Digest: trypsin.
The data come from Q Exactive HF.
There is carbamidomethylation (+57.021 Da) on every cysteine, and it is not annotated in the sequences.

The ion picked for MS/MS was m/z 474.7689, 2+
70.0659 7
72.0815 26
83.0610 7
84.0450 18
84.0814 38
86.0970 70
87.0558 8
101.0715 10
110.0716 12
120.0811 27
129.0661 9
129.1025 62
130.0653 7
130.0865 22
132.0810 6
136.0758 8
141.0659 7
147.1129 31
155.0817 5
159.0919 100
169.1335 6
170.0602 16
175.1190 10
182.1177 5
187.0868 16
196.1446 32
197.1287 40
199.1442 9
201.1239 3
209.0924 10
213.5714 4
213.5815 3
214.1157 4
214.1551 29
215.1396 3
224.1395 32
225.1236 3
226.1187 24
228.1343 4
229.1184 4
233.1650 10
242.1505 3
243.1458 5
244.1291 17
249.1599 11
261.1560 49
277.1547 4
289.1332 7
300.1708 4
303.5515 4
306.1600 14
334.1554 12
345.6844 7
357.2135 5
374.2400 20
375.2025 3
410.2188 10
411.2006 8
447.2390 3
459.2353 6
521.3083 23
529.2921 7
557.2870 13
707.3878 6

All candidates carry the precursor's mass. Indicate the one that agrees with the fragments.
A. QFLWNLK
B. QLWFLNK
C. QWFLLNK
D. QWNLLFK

The answer is B. Looking at matched b and y ions, we get 2 for A, 6 for B, 3 for C and 1 for D.

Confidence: 0.99
Fragment annotation:
147.1129	y1
261.1560	y2
374.2400	y3
521.3083	y4
707.3878	y5
242.1505	b2
129.1025	y1-18
130.0865	y1-17
243.1458	y2-18
244.1291	y2-17
357.2135	y3-17
345.6844	y5-17^2
224.1395	b2-18
225.1236	b2-17
410.2188	b3-18
411.2006	b3-17
557.2870	b4-18
101.0715	a1
214.1551	a2
228.1343	internal LN
300.1708	internal LW
306.1600	internal WF-28
334.1554	internal WF
375.2025	internal FLN
447.2390	internal LWF
84.0450	immonium Q-17
84.0814	immonium K-17
86.0970	immonium L/I
87.0558	immonium N
120.0811	immonium F
159.0919	immonium W